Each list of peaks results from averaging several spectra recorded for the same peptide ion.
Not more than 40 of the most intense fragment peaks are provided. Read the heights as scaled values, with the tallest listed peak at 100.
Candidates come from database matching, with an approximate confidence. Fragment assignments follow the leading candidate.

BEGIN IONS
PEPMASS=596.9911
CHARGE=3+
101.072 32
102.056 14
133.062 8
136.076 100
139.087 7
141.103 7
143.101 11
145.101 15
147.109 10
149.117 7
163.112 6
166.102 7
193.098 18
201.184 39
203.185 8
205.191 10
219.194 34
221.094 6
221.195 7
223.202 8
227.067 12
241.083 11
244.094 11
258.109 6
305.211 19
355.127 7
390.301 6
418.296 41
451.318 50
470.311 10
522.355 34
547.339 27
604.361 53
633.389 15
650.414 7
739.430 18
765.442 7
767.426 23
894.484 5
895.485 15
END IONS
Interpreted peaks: 451.32 [y1]; 522.36 [y2]; 650.41 [y3]; 765.44 [y4]; 894.48 [y5]; 418.30 [b1]; 547.34 [b2]; 604.36 [b3]; 767.43 [b4]; 895.49 [b5]; 633.39 [y3-NH3]; 390.30 [a1]; 739.43 [a4]; 193.10 [internal-GY-CO]; 221.09 [internal-GY]; 244.09 [internal-DQ]; 258.11 [internal-QE]; 101.07 [Imm-Q]; 102.06 [Imm-E]; 136.08 [Imm-Y]; 305.21 [tag ion]
Top hit: [+304.2054]-LEGYQEDQAK[+304.2054] (99%)
Mods: an iTRAQ 8-plex tag on the N-terminus and an iTRAQ 8-plex tag on K10
Calculated monoisotopic mass: 1787.9515 Da
Matched intensity: 69%
Taxon: Escherichia coli
Order not fixed by the main ion series: none

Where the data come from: Species sampled: Escherichia coli. Fragmentation = HCD.